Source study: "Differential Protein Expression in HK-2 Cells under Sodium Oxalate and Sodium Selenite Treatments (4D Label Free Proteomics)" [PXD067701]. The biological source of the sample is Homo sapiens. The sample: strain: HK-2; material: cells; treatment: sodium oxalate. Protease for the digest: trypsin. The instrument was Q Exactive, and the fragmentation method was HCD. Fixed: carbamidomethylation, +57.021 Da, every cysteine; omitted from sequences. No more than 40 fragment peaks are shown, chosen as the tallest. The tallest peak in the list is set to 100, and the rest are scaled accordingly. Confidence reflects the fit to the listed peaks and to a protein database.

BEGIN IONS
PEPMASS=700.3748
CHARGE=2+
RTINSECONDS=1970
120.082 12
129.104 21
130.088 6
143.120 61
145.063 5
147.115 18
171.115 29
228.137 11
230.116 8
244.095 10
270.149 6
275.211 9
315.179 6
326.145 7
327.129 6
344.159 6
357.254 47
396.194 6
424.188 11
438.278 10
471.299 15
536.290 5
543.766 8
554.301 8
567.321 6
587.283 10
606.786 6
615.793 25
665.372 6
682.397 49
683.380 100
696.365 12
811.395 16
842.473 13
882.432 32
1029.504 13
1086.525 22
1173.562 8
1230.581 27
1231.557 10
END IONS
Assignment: DQWKPLNLEEK
Match probability: 60%
Runners-up: something else, 40%
Interpreted peaks: 129.10 -> y1-18, 130.09 -> y1-17, 147.12 -> y1, 244.10 -> b2, 842.47 -> y7, 882.43 -> b7